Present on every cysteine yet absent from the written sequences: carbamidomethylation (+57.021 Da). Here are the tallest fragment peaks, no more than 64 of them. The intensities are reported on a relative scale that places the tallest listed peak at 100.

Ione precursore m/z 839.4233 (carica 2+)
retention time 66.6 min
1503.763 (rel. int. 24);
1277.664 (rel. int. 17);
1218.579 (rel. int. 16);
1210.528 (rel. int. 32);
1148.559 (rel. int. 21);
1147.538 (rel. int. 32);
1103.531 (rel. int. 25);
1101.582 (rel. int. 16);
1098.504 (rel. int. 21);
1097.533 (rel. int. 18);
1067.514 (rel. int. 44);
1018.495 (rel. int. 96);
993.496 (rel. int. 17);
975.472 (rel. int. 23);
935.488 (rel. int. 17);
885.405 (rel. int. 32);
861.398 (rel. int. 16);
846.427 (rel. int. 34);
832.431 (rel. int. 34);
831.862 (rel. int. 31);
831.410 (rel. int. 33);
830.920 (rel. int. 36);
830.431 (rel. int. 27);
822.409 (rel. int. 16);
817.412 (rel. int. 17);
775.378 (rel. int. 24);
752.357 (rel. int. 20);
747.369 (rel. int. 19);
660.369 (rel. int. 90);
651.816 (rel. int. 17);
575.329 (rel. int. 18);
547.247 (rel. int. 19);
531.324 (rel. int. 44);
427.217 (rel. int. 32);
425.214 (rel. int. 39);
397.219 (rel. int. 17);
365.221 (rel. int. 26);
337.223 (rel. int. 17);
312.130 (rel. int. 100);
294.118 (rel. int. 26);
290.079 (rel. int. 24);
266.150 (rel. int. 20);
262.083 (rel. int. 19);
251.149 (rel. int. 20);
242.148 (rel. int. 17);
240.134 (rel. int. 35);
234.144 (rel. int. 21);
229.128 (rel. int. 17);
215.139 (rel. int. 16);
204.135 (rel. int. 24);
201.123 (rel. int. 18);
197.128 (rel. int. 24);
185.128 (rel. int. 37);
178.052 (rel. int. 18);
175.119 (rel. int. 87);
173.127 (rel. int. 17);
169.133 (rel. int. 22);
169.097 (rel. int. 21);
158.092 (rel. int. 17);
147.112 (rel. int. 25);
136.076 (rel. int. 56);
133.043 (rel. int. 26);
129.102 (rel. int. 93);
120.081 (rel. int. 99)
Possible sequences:
- LAAYRQEADEATLAR: 90%
Molecular formula: C71H116N22O25
Calculated monoisotopic mass: 1676.8482 Da
Precursor mass error: -9.6 ppm
Intensity explained: 36%
Bond coverage: 8 of 14
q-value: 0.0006
Neutral mass: 1676.832 Da
Order not shown by the fragments: L1-A2, A3-R5, A8-D9, T12-A14
What each peak is:
1503.763 (rel. int. 24) = ?;
1277.664 (rel. int. 17) = ?;
1218.579 (rel. int. 16) = b11;
1210.528 (rel. int. 32) = ?;
1148.559 (rel. int. 21) = ?;
1147.538 (rel. int. 32) = b10;
1103.531 (rel. int. 25) = y10;
1101.582 (rel. int. 16) = ?;
1098.504 (rel. int. 21) = ?;
1097.533 (rel. int. 18) = ?;
1067.514 (rel. int. 44) = ?;
1018.495 (rel. int. 96) = b9;
993.496 (rel. int. 17) = ?;
975.472 (rel. int. 23) = y9;
935.488 (rel. int. 17) = ?;
885.405 (rel. int. 32) = ?;
861.398 (rel. int. 16) = ?;
846.427 (rel. int. 34) = y8;
832.431 (rel. int. 34) = b7;
831.862 (rel. int. 31) = ?;
831.410 (rel. int. 33) = ?;
830.920 (rel. int. 36) = precursor-NH3++;
830.431 (rel. int. 27) = precursor-H2O++;
822.409 (rel. int. 16) = ?;
817.412 (rel. int. 17) = ?;
775.378 (rel. int. 24) = ?;
752.357 (rel. int. 20) = ?;
747.369 (rel. int. 19) = y13++;
660.369 (rel. int. 90) = y6;
651.816 (rel. int. 17) = ?;
575.329 (rel. int. 18) = b5;
547.247 (rel. int. 19) = ?;
531.324 (rel. int. 44) = y5;
427.217 (rel. int. 32) = ?;
425.214 (rel. int. 39) = ?;
397.219 (rel. int. 17) = ?;
365.221 (rel. int. 26) = ?;
337.223 (rel. int. 17) = ?;
312.130 (rel. int. 100) = ?;
294.118 (rel. int. 26) = ?;
290.079 (rel. int. 24) = ?;
266.150 (rel. int. 20) = ?;
262.083 (rel. int. 19) = ?;
251.149 (rel. int. 20) = ?;
242.148 (rel. int. 17) = ?;
240.134 (rel. int. 35) = ?;
234.144 (rel. int. 21) = ?;
229.128 (rel. int. 17) = y2-NH3;
215.139 (rel. int. 16) = ?;
204.135 (rel. int. 24) = ?;
201.123 (rel. int. 18) = ?;
197.128 (rel. int. 24) = ?;
185.128 (rel. int. 37) = b2;
178.052 (rel. int. 18) = ?;
175.119 (rel. int. 87) = y1;
173.127 (rel. int. 17) = ?;
169.133 (rel. int. 22) = ?;
169.097 (rel. int. 21) = ?;
158.092 (rel. int. 17) = y1-NH3;
147.112 (rel. int. 25) = ?;
136.076 (rel. int. 56) = immonium Y;
133.043 (rel. int. 26) = ?;
129.102 (rel. int. 93) = ?;
120.081 (rel. int. 99) = ?

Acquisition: Organism of origin: Homo sapiens. Pulverized frozen autopsy tissue extracted with 0.2% RapiGest in ammonium bicarbonate, pooled by tissue type, reduced with DTT, alkylated with iodoacetamide, trypsin digested; label-free LC-MS/MS on Q Exactive HF-X. Sample conditions: material: medulla oblongata; clinical group: normal. The digestion used trypsin. Fragmented using HCD.